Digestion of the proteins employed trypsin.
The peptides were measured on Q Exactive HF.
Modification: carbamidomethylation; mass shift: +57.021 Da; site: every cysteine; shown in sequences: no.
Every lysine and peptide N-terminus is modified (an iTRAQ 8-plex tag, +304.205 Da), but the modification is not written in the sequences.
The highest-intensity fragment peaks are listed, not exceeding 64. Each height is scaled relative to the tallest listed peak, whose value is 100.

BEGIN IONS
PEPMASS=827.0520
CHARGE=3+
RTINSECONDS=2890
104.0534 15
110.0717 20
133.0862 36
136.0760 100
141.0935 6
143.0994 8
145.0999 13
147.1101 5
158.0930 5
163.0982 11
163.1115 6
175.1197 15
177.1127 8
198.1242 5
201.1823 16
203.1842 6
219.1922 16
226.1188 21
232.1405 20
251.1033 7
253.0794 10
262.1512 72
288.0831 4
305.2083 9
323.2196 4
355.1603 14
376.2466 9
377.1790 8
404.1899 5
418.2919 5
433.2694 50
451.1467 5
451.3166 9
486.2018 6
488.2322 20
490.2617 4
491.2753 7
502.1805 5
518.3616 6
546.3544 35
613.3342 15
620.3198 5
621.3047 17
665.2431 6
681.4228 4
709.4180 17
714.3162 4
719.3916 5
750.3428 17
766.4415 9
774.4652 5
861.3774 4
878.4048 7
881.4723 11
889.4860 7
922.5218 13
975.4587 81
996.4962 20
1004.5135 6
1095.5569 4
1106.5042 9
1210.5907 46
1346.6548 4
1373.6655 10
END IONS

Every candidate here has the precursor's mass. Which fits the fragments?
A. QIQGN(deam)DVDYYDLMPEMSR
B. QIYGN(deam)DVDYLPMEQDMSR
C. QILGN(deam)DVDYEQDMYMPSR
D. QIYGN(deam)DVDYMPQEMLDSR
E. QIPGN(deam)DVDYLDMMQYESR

The peptide is QIYGN(deam)DVDYMPQEMLDSR (D). Ion types: b and y; matched: 4 for A, 12 for B, 4 for C, 19 for D and 4 for E.

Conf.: 99%
Interpreted peaks: 136.0760 -> imm. Y, 975.4587 -> y8, 262.1512 -> y2, 433.2694 -> b1, 1210.5907 -> b8, 546.3544 -> b2, 226.1188 -> int. PQ, 488.2322 -> y8++, 996.4962 -> b6, 750.3428 -> y6, 621.3047 -> y5, 709.4180 -> b3, 175.1197 -> y1, 104.0534 -> imm. M, 355.1603 -> int. PQE, 881.4723 -> b5, 1373.6655 -> b9, 766.4415 -> b4, 1106.5042 -> y9, 377.1790 -> y3, 878.4048 -> y7, 486.2018 -> int. MPQE, 518.3616 -> a2, 451.1467 -> int. YGN(deam)D, 198.1242 -> int. PQ-CO, 158.0930 -> y1-NH3, 490.2617 -> y4, 714.3162 -> int. PQEMLD, 681.4228 -> a3, 861.3774 -> y7-NH3, 1095.5569 -> b7, 288.0831 -> int. GN(deam)D